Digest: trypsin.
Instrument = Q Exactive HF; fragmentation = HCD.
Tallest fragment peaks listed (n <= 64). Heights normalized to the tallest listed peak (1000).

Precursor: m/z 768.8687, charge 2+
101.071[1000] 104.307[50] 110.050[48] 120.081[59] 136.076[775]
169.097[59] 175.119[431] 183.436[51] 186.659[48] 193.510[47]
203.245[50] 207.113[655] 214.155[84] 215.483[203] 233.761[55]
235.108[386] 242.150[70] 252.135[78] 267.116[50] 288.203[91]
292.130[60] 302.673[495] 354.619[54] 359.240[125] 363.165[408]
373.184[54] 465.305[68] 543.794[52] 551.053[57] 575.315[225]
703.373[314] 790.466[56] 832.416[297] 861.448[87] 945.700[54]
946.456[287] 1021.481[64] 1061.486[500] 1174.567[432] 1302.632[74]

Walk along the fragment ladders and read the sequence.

The neutral mass is 1535.723 Da for the 2+ precursor at m/z 768.8687.

Starting from water plus a proton (19.018), the y series reads from the C-terminus:
y1 175.119: +156.101 = R
y2 288.203: +113.084 = L/I
y3 359.240: +71.037 = A
y5 575.315: +216.075 = possibly C + L/I, or D + T, or E + S
y6 703.373: +128.058 = Q
y7 832.416: +129.043 = E
y8 946.456: +114.040 = N
y9 1061.486: +115.030 = D
y10 1174.567: +113.081 = L/I
y11 1302.632: +128.065 = Q
Going from the last y ion to the whole peptide (MH+): 234.10 = possibly A + Y, or F + S, or H + P

b series, read from the N-terminus, beginning at a proton (1.007):
b2 235.108: +234.101 = possibly A + Y, or F + S, or H + P
b3 363.165: +128.057 = Q

The steps fix {234.101}QLDNEQ{216.075}ALR, where a mass stands for residues that they leave open. I and L are not distinguished.

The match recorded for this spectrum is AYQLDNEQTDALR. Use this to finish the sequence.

234.101: AY, 234.100 by calculation
216.075: TD, 216.075 by calculation
Total: 1535.722 Da calculated, 1535.723 Da from the precursor.

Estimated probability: 0.99
Peak annotations:
imm. Q 101.07
imm. Y 136.08
y(1) 175.12
a(2) 207.11
internal QL-CO 214.16
b(2) 235.11
internal QL 242.15
y(2) 288.20
internal YQ 292.13
y(3) 359.24
b(3) 363.17
y(5) 575.32
y(6) 703.37
y(7) 832.42
y(8) 946.46
y(9) 1061.49
y(10) 1174.57
y(11) 1302.63